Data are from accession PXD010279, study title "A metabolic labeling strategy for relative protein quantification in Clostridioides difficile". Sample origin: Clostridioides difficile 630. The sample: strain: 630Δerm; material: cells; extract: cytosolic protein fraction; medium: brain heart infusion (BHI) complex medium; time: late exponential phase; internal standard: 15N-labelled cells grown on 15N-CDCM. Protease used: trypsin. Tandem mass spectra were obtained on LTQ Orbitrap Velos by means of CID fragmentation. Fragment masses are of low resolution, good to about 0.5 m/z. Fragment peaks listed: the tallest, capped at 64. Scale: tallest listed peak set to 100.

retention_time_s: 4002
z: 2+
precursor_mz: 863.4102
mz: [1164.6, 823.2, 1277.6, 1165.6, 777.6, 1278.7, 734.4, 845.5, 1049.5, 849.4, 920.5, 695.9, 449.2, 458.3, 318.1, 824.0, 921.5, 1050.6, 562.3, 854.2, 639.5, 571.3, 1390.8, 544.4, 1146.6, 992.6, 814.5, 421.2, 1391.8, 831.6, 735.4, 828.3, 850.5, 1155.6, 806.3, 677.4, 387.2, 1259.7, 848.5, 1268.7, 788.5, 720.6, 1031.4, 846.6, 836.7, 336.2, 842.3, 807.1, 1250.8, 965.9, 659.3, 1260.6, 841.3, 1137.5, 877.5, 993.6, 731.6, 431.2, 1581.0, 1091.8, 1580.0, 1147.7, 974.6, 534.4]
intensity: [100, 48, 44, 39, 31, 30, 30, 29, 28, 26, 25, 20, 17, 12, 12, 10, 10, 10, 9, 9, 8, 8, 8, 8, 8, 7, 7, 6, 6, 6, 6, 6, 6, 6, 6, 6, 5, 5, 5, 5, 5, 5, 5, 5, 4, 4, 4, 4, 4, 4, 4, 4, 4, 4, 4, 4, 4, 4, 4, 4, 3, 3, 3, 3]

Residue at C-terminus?
K = lysine.

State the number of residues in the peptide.
It contains 15 residues.

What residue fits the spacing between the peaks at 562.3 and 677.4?
They sit 115.1 apart, and that matches aspartate (D) (residue mass 115.0).

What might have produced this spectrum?
1. ATYLIDEADYIACHK | very high

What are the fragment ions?
318.1 = b3-H2O; 336.2 = b3; 387.2 = y3; 421.2 = a4; 431.2 = b4-H2O; 449.2 = b4; 458.3 = y4; 534.4 = a5; 544.4 = b5-H2O; 562.3 = b5; 571.3 = y5; 639.5 = y11^2; 659.3 = b6-H2O; 677.4 = b6; 695.9 = y12^2; 734.4 = y6; 735.4 = y6 13C; 777.6 = y13^2; 788.5 = b7-H2O; 806.3 = b7; 849.4 = y7; 850.5 = y7 13C; 854.2 = precursor-H2O^2; 877.5 = b8; 920.5 = y8; 921.5 = y8 13C; 974.6 = b9-H2O; 992.6 = b9; 993.6 = b9 13C; 1031.4 = y9-H2O; 1049.5 = y9; 1050.6 = y9 13C; 1137.5 = b10-H2O; 1146.6 = y10-H2O; 1147.7 = y10-H2O 13C; 1155.6 = b10; 1164.6 = y10; 1165.6 = y10 13C; 1259.7 = y11-H2O; 1268.7 = b11; 1277.6 = y11; 1278.7 = y11 13C; 1390.8 = y12; 1391.8 = y12 13C

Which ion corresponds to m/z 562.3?
The peak at m/z 562.3 is assigned to b5, which represents the first 5 residues (ATYLI), charge 1+.

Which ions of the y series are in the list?
y3, y4, y5, y6, y7, y8, y9, y10, y11, y12 and y13.